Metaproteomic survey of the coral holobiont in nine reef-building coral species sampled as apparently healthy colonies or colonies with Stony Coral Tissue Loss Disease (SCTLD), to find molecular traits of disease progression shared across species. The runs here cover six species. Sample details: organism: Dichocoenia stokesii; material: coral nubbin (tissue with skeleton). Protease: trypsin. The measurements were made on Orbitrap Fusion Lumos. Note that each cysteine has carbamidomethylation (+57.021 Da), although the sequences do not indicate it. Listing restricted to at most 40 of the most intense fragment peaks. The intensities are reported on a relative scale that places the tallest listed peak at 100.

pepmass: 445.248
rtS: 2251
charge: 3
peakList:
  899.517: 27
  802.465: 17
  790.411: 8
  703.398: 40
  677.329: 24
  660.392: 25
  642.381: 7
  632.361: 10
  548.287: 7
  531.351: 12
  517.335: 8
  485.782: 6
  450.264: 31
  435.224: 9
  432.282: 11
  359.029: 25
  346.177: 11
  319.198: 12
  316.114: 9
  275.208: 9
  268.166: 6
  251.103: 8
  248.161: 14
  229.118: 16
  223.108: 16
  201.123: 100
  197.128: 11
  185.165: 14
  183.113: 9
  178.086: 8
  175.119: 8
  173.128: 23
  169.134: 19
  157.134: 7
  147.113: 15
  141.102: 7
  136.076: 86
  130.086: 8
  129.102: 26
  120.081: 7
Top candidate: YSLAPVADELKK
Conf.: 90%
Molecular formula: C61H100N14O19
Monoisotopic mass: 1332.7289 Da
Intensity explained: 71%
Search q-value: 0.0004
Precursor neutral mass: 1332.722 Da
Order not fixed by the main ion series: Y1-S2, E9-L10
Peaks accounted for: y1-H2O (129.102), y1-NH3 (130.086), imm. Y (136.076), y1 (147.113), internal PV-CO (169.134), internal SL-CO (173.128), internal SL-H2O (183.113), internal PV (197.128), internal SL (201.123), a2 (223.108), b2 (251.103), internal APV (268.166), y2 (275.208), internal ADE (316.114), b3-H2O (346.177), b4 (435.224), y8++ (450.264), y9++ (485.782), y4 (517.335), y5 (632.361), y6 (703.398), y7 (802.465), y8 (899.517)